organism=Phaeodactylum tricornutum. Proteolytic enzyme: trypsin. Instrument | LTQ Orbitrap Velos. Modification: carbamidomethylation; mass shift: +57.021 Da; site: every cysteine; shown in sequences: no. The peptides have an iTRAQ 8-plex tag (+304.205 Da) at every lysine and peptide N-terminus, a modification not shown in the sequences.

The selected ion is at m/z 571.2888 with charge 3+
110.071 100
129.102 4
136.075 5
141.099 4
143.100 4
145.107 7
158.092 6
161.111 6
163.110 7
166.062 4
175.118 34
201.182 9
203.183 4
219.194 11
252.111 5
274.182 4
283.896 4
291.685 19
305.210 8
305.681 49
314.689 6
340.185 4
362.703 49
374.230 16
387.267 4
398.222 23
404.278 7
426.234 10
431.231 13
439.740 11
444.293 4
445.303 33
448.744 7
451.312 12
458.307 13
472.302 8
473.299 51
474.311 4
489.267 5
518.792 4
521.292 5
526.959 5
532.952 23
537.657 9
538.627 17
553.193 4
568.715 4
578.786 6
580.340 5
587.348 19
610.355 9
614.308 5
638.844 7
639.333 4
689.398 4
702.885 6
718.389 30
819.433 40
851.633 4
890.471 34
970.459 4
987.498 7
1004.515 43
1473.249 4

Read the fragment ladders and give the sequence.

The 3+ precursor ion, m/z 571.2888, has neutral mass 1710.845 Da.

We read the y series from the C-terminus, starting from water plus a proton (19.018):
y1 175.118: +156.100 = R
y2 274.182: +99.064 = V
y3 387.267: +113.085 = L/I
y4 458.307: +71.040 = A
y5 587.348: +129.041 = E
y6 718.389: +131.041 = M
y7 819.433: +101.044 = T
y8 890.471: +71.038 = A
y9 1004.515: +114.044 = N
Intact peptide (MH+) less the final y ion: 707.34 = residues not identified by this step

Partial sequence: [707.34]NATMEALVR. Read L as L or I.

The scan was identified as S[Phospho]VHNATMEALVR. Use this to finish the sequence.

- [iTRAQ8plex]-S[Phospho]VH: calculated 707.331, observed 707.34
Its calculated mass is 1710.843 Da, and the precursor gives 1710.845.

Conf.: near certain, 99%
Fragment matches:
H immonium 110.071
b2-H3PO4 473.299
b3-H3PO4^2 305.681
b4-H3PO4^2 362.703
y9 1004.515
y7 819.433
y8 890.471
y1 175.118
y6 718.389
b5-H3PO4^2 398.222
y5 587.348
prec-H3PO4^3 538.627
y4 458.307
b3-H3PO4 610.355
cleaved tag 305.210
y9-NH3 987.498
b6-H3PO4^2 448.744
b8-H3PO4^2 578.786
y1-NH3 158.092
b9-H3PO4^2 614.308
y3 387.267
y2 274.182